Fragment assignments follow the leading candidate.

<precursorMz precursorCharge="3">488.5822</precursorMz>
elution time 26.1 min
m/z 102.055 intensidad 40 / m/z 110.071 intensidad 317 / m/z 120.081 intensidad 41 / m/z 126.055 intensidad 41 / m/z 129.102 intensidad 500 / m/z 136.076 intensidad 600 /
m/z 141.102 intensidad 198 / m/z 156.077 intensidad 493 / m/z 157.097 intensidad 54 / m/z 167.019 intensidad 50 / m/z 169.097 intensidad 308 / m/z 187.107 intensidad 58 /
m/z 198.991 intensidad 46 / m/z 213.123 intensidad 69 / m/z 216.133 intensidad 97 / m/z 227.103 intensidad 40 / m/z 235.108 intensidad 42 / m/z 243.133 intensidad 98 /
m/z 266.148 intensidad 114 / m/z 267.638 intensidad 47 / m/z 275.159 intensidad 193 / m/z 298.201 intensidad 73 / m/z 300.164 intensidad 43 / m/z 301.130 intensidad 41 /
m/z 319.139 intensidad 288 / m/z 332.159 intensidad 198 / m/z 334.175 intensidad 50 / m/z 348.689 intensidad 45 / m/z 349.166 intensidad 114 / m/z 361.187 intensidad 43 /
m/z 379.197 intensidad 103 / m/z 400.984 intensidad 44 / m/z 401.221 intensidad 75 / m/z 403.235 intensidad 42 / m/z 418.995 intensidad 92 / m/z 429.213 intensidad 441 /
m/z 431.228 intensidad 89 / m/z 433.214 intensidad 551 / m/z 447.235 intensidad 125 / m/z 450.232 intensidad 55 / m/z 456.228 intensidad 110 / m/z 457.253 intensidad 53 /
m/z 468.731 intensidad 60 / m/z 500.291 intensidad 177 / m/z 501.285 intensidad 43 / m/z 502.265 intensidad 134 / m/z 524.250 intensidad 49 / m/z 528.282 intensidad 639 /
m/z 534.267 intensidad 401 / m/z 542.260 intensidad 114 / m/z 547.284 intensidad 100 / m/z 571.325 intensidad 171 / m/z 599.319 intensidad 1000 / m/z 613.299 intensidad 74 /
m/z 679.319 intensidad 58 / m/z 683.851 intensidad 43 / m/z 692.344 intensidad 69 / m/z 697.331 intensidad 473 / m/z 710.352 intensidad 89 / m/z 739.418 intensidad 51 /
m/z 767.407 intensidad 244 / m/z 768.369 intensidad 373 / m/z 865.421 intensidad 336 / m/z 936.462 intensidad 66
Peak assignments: y1 +H = 156.08; y2 +Y = 319.14; y3 +K = 447.24; y4 +S = 534.27; y4++ = 267.64; y5 +Y = 697.33; y5++ = 349.17; y6 +A = 768.37; y7 +P = 865.42; y7++ = 433.21; y8 +A = 936.46; y8++ = 468.73; y12+++ = 456.23; b3 +PPA = 266.15; b4 +Y = 429.21; b5 +V = 528.28; b6 +A = 599.32; b8 +PA = 767.41; y2-H2O = 301.13; y5-H2O = 679.32; a4 = 401.22; a6 = 571.33; a8 = 739.42; internal PA-CO = 141.10; internal PA = 169.10; internal SK = 216.13; internal AY = 235.11; internal PAY = 332.16; internal AYV = 334.18; internal YSK-H2O = 361.19; internal YSK = 379.20; internal PAYV = 431.23; internal AYSK = 450.23; internal PAYVA = 502.27; internal YSKY = 542.26; internal PAYSK = 547.28; internal PAYSKY = 710.35; imm. H = 110.07; imm. Y = 136.08
Top candidate: PPAYVAPAYSKYH (0.99)
Elemental formula: C71H98N16O18
Calculated mass: 1462.7245 Da
Protein: Uncharacterized protein LOC103515362 (LOC103515362, A0A1S3DBS1)

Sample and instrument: Organism(s): Diaphorina citri. Enzyme: none (no digestion step). MS instrument: Orbitrap Fusion Lumos.